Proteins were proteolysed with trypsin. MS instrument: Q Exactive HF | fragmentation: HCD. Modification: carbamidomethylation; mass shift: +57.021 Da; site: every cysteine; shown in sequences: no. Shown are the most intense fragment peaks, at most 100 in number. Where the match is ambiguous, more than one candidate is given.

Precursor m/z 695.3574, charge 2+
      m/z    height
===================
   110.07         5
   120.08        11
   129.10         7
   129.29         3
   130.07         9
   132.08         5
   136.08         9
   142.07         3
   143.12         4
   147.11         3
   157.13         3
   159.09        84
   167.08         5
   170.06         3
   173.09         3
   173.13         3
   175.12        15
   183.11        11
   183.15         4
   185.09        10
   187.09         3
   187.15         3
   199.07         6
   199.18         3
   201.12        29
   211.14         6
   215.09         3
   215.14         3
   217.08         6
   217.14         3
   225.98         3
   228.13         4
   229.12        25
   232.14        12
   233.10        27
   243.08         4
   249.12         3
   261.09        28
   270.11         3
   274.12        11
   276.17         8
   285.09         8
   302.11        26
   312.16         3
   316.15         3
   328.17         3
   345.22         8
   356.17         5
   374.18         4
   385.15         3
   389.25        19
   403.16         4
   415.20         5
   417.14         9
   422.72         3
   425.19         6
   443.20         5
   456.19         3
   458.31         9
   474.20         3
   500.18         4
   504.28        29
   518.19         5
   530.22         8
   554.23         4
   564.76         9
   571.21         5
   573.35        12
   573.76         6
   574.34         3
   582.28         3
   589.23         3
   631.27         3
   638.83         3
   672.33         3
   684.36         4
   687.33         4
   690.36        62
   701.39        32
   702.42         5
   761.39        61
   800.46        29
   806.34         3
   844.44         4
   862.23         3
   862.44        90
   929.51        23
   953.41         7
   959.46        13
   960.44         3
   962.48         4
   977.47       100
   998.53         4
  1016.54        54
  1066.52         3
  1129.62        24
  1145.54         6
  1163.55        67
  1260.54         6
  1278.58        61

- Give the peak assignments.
  y1 175.12, y2 232.14, a2 233.10, b2-H2O 243.08, b2 261.09, internal-SEV 316.15, y3 345.22, b3-H2O 356.17, b3 374.18, b4-H2O 443.20, y4 458.31, y6-NH3 684.36, y6 701.39, y7 800.46, y8 929.51, y9-H2O 998.53, y9 1016.54, y10 1129.62

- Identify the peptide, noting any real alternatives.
  EMLSEVQDLLGR
Chance of being right: 0.99
Likely interfering peptide: IDWDTAWDLTR (2+), giving b2 229.12, y2 276.17, y3 389.25, b3 415.20, y4 504.28, b4 530.22, b5 631.27, y5 690.36, y6 761.39, y7 862.44, y8 977.47, y9 1163.55, y10 1278.58